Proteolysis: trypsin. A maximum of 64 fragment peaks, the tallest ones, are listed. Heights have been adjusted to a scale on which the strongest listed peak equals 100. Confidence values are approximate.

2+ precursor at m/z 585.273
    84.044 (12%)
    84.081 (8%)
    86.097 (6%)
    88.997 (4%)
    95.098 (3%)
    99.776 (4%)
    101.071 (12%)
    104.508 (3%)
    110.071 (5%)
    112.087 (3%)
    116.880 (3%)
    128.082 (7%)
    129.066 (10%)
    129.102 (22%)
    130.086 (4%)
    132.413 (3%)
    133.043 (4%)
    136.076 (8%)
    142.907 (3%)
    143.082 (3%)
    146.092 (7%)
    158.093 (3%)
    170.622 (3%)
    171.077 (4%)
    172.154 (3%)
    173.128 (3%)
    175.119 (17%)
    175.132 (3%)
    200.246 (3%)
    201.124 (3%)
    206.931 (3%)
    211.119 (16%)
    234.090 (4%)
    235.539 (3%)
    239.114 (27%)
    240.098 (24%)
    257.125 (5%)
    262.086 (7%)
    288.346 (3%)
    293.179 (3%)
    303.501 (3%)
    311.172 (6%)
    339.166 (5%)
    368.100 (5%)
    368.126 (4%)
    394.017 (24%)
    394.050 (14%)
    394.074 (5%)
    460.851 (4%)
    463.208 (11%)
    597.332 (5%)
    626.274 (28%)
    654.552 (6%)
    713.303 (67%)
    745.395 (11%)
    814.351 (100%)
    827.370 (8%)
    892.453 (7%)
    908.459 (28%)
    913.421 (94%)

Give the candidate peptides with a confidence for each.
QQVTSYC(+57.02)QR (99%)

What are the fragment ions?
- immonium Q-NH3, 84.04
- a1+, 101.07
- immonium R-NH3, 112.09
- immonium C(cam), 133.04
- immonium Y, 136.08
- y1-NH3+, 158.09
- int. VT-CO, 173.13
- y1+, 175.12
- int. VT, 201.12
- b2-H2O+, 239.11
- b2-NH3+, 240.10
- b2+, 257.13
- b3-NH3+, 339.17
- y3+, 463.21
- y4+, 626.27
- y5+, 713.30
- y6+, 814.35
- y7+, 913.42

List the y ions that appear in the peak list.
y1, y3, y4, y5, y6 and y7.

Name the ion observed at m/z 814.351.
The ion at m/z 814.351 is y6+, corresponding to the last 6 residues (TSYCQR), charge 1+.